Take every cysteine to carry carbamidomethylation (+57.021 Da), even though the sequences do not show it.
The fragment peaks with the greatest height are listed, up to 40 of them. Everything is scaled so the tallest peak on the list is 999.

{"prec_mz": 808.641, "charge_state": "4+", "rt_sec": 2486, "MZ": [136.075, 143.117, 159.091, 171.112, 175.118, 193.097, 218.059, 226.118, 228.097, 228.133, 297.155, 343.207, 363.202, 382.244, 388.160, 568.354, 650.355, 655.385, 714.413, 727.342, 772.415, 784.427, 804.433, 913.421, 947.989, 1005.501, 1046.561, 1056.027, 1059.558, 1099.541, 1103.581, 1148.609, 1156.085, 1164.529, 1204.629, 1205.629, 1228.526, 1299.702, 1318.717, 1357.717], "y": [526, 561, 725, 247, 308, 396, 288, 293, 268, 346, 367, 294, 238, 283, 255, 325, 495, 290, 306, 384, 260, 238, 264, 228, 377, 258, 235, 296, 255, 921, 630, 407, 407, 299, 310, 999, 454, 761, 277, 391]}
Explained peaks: 175.118 (y1+ +R), 343.207 (y3+ +PA), 568.354 (y5+ +PK), 655.385 (y6+ +S), 784.427 (y7+ +Q[+0.9840]), 1059.558 (y9+ +FQ), 1357.717 (y12+ +GLQ), 804.433 (y14++ +HL), 947.989 (y17++ +TGE), 1005.501 (y18++ +D), 1056.027 (y19++ +T), 1099.541 (y20++ +S), 1156.085 (y21++ +L), 171.112 (b2+ +GI), 228.133 (b3+ +G), 143.117 (a2+), 218.059 (int. GC), 136.075 (Y immonium)
Putative peptide: GIGYGQGAGCLSTDTGEHLGLQFQQ[+0.9840]SPKPAR
Chance of being right: 0.95
PTMs: deamidation on Q25
Formula: C138H215N41O47S
Monoisotopic mass: 3230.5415 Da
Cleavages seen: 15 of 30
Source protein: Cysteine and glycine-rich protein 3 (CSRP3, P50461)
Protein positions: 70-100
Organism: Homo sapiens
Neutral mass: 3230.535 Da
Stretches of unproven order: G1-I2, Y4-C10, T15-E17, H18-L19, G20-Q22, F23-Q24, P27-K28, P29-A30

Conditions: Taxonomy: Homo sapiens. Recorded for this sample: clinical group: histologically normal; time: fetal; material: heart; extract: basic reversed-phase peptide fractionation; method: basic reversed-phase fractionation, LTQ Orbitrap Elite; fraction: 03. Enzyme: trypsin. The fragmentation method was HCD.